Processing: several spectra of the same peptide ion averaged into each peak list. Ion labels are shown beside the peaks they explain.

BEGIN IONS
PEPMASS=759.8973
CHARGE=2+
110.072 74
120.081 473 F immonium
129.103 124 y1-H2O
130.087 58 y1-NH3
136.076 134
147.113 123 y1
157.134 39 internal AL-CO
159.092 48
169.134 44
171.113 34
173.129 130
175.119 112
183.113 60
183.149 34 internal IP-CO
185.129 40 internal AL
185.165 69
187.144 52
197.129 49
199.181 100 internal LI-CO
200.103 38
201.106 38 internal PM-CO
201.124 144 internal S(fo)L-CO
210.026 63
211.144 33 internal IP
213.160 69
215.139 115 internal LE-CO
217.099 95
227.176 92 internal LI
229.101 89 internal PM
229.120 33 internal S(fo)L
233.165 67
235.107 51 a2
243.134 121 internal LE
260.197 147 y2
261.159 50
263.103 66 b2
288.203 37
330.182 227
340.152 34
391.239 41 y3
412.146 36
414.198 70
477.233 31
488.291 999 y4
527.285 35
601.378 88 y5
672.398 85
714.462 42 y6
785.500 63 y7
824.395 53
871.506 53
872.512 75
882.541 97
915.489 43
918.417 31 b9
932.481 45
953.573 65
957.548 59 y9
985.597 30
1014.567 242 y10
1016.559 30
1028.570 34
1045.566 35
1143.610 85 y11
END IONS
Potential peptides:
* FS(fo)LEGGDALIPMLK, uncertain, 50%
* (fo)-FSLEGGDALIPMLK, uncertain, 45%
Too few site-determining ions to place the modification firmly.

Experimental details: The analysed material came from Escherichia coli. Precursor fragmentation: HCD.